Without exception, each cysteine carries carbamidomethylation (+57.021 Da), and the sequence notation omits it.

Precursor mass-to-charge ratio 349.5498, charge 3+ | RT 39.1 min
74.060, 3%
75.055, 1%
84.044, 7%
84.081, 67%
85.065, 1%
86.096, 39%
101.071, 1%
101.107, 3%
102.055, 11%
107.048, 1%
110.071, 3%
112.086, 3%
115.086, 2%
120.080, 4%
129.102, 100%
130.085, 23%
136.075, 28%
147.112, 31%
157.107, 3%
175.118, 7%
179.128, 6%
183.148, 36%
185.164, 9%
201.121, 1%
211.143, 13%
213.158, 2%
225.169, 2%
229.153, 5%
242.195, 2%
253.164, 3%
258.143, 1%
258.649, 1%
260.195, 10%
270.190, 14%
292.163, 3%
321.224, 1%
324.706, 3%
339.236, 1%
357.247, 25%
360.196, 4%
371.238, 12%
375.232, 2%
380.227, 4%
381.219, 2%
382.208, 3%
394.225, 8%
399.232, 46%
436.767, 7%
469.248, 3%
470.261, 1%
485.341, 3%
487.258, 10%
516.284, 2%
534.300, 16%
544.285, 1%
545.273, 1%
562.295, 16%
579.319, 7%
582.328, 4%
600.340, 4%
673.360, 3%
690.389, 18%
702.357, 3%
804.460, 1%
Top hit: RLEYKPIK [high]
Modified residues: none
Theoretical neutral mass: 1045.6284 Da
Matched intensity: 86%
Bonds covered: 6 of 7
Neutral mass: 1045.628 Da
What each peak is: 147.112 [y1] | 74.060 [y1++] | 260.195 [y2] | 357.247 [y3] | 179.128 [y3++] | 485.341 [y4] | 324.706 [y5++] | 270.190 [b2] | 399.232 [b3] | 562.295 [b4] | 690.389 [b5] | 394.225 [b6++] | 129.102 [y1-H2O] | 130.085 [y1-NH3] | 339.236 [y3-H2O] | 436.767 [y7-H2O++] | 253.164 [b2-NH3] | 381.219 [b3-H2O] | 382.208 [b3-NH3] | 544.285 [b4-H2O] | 545.273 [b4-NH3] | 673.360 [b5-NH3] | 242.195 [a2] | 371.238 [a3] | 534.300 [a4] | 183.148 [PI-CO internal] | 211.143 [PI internal] | 292.163 [YK internal] | 84.044 [immonium E-H2O] | 84.081 [immonium K-NH3] | 86.096 [immonium L/I] | 101.107 [immonium K] | 102.055 [immonium E] | 112.086 [immonium R-NH3] | 136.075 [immonium Y]

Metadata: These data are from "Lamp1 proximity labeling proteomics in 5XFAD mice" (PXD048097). Taxonomy: Mus musculus. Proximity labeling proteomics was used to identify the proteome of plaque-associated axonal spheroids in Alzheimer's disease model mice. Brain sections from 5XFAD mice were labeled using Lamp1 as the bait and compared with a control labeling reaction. The sample: treatment: proximity labeling with Lamp1 bait. The enzyme used for digestion was trypsin. The fragmentation method was HCD, and the measurements were made on Q Exactive.